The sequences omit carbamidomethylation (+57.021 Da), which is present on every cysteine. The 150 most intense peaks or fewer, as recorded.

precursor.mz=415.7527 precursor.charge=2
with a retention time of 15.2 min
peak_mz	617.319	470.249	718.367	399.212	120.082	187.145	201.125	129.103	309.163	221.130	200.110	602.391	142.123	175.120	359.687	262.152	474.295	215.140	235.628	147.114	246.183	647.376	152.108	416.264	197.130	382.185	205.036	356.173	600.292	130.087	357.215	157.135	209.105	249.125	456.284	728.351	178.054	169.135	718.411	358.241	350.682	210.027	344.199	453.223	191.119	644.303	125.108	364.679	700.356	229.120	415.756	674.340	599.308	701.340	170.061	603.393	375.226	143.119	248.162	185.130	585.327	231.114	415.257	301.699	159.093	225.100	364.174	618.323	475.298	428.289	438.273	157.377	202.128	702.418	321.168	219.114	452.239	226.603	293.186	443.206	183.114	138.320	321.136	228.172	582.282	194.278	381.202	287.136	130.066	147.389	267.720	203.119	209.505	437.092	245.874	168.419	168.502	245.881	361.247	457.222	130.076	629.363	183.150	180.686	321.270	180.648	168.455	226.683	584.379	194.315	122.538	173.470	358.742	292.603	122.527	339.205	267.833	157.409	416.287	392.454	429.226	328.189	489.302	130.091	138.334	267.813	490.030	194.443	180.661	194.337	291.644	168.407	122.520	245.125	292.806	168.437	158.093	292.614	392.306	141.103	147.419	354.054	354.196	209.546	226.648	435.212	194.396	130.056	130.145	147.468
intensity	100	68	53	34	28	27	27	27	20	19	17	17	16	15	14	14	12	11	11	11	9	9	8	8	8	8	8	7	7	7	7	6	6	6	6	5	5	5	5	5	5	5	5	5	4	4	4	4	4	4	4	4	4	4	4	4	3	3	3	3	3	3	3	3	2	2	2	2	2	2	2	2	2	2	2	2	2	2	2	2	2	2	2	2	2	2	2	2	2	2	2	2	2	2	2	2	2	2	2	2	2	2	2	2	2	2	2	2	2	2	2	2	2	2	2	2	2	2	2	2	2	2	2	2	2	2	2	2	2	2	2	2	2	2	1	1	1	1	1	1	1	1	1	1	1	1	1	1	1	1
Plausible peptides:
#1 DIKVEVK, highly likely, 90%
Theoretical neutral mass: 829.4909 Da
Explained intensity: 18%
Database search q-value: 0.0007
Protein: Large ribosomal subunit protein uL6 (rplF, Q1Q161)
Protein positions: 122-128
Taxon: Kuenenia stuttgartiensis
Measured neutral mass: 829.491 Da
Peaks accounted for: 147.11 [y1] | 246.18 [y2] | 375.23 [y3] | 474.30 [y4] | 602.39 [y5] | 301.70 [y5++] | 358.24 [y6++] | 229.12 [b2] | 357.22 [b3] | 456.28 [b4] | 585.33 [b5] | 129.10 [y1-H2O] | 130.09 [y1-NH3] | 228.17 [y2-H2O] | 584.38 [y5-H2O] | 293.19 [y5-NH3++] | 339.21 [b3-H2O] | 438.27 [b4-H2O] | 201.13 [a2] | 428.29 [a4] | 415.76 [prec++] | 202.13 [a2 isotope] | 358.74 [y6++ isotope] | 475.30 [y4 isotope] | 603.39 [y5 isotope]
Likely also present: LAGTGAITK/2 at m/z 416.25, with 185.13 [b2] | 248.16 [y2] | 361.25 [y3] | 489.30 [y5] | 647.38 [y7] | 718.41 [y8]

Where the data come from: The biological material was derived from Candidatus Kuenenia stuttgartensis. Experimental condition: run type: fraction series; strain: CSTR1; material: cell extract; extract: size exclusion fraction F4 (0.5 mL); fraction: F4. Protein digestion was performed with trypsin. These are HCD spectra acquired on Orbitrap Fusion.